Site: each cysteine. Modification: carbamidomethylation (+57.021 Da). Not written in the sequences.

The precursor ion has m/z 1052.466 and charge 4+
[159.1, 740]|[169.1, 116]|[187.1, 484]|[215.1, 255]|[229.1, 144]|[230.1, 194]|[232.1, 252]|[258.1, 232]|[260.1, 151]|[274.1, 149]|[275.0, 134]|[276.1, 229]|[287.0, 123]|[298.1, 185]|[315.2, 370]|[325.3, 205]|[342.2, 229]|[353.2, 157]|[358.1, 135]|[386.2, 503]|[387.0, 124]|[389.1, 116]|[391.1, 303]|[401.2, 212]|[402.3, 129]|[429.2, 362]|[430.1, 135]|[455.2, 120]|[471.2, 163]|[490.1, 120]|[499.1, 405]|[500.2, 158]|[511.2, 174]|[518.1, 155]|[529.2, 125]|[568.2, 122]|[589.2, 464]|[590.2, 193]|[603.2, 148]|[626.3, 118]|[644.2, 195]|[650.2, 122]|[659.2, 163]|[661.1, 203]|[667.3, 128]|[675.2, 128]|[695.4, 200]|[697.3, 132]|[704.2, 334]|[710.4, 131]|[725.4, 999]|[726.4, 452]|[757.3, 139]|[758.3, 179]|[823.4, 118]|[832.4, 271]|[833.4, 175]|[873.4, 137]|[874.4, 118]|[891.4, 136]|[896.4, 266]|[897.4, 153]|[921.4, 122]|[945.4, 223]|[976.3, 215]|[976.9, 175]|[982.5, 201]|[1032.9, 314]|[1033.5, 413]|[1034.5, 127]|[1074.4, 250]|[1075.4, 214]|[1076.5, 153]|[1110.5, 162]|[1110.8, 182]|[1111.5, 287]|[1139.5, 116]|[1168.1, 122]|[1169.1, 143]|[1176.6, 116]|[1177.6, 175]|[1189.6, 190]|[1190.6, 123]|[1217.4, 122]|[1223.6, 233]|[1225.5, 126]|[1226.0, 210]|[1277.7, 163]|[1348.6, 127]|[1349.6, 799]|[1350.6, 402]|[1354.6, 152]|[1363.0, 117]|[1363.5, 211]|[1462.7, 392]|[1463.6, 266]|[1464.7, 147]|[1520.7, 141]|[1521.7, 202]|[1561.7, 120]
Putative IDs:
1. DVWKPVPCQICVCDN[Deamidated]GNVLCDDVICDELKDCPNAK | 0.90
Chemical formula: C174H276N48O61S6; Theoretical neutral mass: 4205.8295 Da; Backbone bonds with an ion: 24 of 34; Precursor neutral mass: 4205.835 Da; Residues whose order the peaks leave open: D1-V2, P7-C8, C11-V12, C13-D14, N17-V18, L19-C20, P32-K35
Ions assigned: immonium W = 159.1; a2 = 187.1; b2 = 215.1; y3-NH3 = 315.2; b3 = 401.2; y4 = 429.2; y4 M+1 = 430.1; b4-H2O = 511.2; b4 = 529.2; y5 = 589.2; y5 M+1 = 590.2; b5 = 626.3; y11++ = 675.2; y6 = 704.2; b6 = 725.4; b6 M+1 = 726.4; y7 = 832.4; y7 M+1 = 833.4; y15++ = 896.4; y8 = 945.4; b8 = 982.5; y17++ = 1032.9; y9 = 1074.4; y9 M+1 = 1075.4; b9 = 1110.5; y19++ = 1139.5; y20++ = 1168.1; y10 = 1189.6; y10 M+1 = 1190.6; b10 = 1223.6; y21++ = 1226.0; y11 = 1349.6; y11 M+1 = 1350.6; y23++ = 1363.5; y12 = 1462.7; y12 M+1 = 1463.6; y13 = 1561.7

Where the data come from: The protein sample was treated with trypsin for digestion. Ions fragmented via HCD. Fragment m/z values are accurate only to about 0.5.